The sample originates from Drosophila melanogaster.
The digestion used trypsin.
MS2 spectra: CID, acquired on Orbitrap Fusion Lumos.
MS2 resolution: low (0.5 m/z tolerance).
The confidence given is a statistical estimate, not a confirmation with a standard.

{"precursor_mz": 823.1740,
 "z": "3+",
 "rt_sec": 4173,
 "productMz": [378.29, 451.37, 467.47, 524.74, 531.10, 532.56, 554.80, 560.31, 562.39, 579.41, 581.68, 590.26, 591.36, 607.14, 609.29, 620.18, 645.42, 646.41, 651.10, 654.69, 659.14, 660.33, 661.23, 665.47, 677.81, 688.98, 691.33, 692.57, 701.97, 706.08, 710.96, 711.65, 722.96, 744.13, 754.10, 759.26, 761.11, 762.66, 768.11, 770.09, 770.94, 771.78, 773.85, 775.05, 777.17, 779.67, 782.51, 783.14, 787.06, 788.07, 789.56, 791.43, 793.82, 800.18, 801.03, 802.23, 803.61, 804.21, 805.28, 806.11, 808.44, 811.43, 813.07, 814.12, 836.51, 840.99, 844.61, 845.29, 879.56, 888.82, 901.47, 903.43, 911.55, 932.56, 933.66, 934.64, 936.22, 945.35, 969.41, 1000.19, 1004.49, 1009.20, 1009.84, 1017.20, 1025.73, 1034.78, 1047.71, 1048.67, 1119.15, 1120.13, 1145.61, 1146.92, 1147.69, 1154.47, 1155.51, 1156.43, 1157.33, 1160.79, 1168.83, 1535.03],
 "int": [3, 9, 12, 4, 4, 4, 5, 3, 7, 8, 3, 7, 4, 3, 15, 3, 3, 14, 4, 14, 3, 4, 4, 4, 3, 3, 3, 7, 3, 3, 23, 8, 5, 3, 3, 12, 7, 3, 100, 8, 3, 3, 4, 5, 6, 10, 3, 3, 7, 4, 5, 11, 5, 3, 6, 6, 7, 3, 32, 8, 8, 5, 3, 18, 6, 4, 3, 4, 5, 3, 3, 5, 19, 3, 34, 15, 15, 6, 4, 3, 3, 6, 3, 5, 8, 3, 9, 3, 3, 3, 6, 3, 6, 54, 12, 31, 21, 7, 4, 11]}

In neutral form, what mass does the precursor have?
Computed: 2466.500 Da. Method: (m/z − 1.00728) × 3.

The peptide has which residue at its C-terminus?
Lysine, i.e. K.

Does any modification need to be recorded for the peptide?
Yes. To be listed: a TMTpro tag on the N-terminus, a TMTpro tag on K4 and a TMTpro tag on K14.

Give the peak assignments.
- 451.37: y1 +K(tmtpro)
- 579.41: y2 +Q
- 692.57: y3 +L
- 779.67: y4 +S
- 933.66: y6 +PG
- 467.47: y6 2+
- 1047.71: y7 +N
- 1160.79: y8 +L
- 911.55: y11 2+ +K(tmtpro)TQ
- 1025.73: y13 2+ +ID
- 646.41: b3 +(tmtpro)-IID
- 654.69: b6 2+ +K(tmtpro)TQ
- 710.96: b7 2+ +L
- 1535.03: b8 +N
- 768.11: b8 2+
- 1009.20: b13 2+
- 562.39: y2-NH3
- 759.26: b8-H2O 2+
- 936.22: b12-H2O 2+
- 934.64: y6 13C
- 1048.67: y7 13C

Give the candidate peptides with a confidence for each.
1. (tmtpro)-IIDK(tmtpro)TQLNPGSLQK(tmtpro) - near certain

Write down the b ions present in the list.
b3, b6, b7, b8 and b13.